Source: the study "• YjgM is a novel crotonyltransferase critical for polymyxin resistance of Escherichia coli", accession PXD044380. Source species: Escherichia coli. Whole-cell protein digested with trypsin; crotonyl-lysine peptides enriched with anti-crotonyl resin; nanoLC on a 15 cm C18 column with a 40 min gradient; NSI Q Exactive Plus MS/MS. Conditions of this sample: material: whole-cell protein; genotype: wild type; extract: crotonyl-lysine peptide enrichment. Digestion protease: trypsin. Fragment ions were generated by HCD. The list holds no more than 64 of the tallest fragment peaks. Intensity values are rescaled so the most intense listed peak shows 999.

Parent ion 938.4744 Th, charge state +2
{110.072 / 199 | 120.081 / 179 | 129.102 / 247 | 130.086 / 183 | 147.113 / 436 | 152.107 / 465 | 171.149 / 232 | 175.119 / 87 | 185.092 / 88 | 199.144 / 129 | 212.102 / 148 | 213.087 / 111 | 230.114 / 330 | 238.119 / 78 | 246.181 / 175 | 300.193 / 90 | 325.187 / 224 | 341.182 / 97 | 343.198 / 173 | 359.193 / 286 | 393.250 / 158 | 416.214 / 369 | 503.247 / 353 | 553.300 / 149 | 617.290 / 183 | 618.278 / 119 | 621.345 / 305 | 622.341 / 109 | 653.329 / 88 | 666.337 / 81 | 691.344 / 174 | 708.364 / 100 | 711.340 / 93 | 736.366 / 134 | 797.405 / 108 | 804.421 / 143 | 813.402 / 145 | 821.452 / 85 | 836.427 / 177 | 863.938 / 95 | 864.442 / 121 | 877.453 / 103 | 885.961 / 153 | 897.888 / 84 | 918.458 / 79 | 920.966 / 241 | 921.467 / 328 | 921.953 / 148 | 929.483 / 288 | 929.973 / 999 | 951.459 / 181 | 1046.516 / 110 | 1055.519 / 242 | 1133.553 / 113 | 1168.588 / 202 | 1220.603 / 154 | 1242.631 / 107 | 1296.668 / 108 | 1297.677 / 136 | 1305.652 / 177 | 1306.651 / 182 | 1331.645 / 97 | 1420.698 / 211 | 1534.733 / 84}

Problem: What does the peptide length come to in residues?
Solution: The peptide has 16 residues.

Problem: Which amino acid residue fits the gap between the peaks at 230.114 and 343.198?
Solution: Between the peaks lies a gap of 113.084, matching leucine or isoleucine (L/I), for which the residue mass is 113.084.

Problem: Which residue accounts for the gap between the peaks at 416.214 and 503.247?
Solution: The gap comes to 87.033. The residue that fits is serine (S), residue mass 87.032.

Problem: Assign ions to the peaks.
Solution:
- 147.11: y1
- 359.19: y3
- 416.21: y4
- 503.25: y5
- 617.29: y6
- 1055.52: y9
- 1168.59: y10
- 1305.65: y11
- 653.33: y11 2+
- 230.11: b2
- 343.20: b3
- 708.36: b6
- 821.45: b7
- 129.10: y1-H2O
- 130.09: y1-NH3
- 341.18: y3-H2O
- 212.10: b2-H2O
- 213.09: b2-NH3
- 325.19: b3-H2O
- 553.30: b5-H2O
- 691.34: b6-NH3
- 804.42: b7-NH3
- 929.48: precursor-H2O 2+
- 929.97: precursor-NH3 2+
- 110.07: immonium H
- 1306.65: y11 iso1

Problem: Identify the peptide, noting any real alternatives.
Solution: QTLIDHLNQK[+68.0262]NSGPDK
Conf.: 90%

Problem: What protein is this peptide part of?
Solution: Translation initiation factor IF-2 (infB, P0A706), residues 43 to 58.

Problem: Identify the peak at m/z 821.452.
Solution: The signal at m/z 821.452 corresponds to b7, namely the first 7 residues (QTLIDHL), charge 1+.

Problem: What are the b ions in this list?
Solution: b2, b3, b6 and b7.

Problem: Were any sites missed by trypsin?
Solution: No missed cleavages.